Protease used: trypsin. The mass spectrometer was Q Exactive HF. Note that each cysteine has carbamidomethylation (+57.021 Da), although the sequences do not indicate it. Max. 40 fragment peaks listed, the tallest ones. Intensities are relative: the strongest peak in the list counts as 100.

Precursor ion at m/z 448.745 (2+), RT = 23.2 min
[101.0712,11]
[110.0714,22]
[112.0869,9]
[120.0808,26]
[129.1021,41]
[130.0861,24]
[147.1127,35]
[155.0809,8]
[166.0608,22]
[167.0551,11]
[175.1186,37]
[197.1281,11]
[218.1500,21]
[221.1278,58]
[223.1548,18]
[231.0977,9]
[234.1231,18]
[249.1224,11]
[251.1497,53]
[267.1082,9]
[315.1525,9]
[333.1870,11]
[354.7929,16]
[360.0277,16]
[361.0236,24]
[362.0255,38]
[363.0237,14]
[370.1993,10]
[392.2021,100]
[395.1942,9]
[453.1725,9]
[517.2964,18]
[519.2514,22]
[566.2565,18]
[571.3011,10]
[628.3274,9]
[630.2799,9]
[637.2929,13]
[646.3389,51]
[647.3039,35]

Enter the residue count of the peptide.
A total of 8 residues.

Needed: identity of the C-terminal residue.
Lysine, K.

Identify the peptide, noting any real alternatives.
LHEGELAK [very high, 99%]

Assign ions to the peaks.
147.11  y1
218.15  y2
517.30  y5
646.34  y6
392.20  y7^2+
251.15  b2
566.26  b5
129.10  y1-18
130.09  y1-17
628.33  y6-18
223.15  a2
267.11  internal HE
453.17  internal HEGE
110.07  immonium H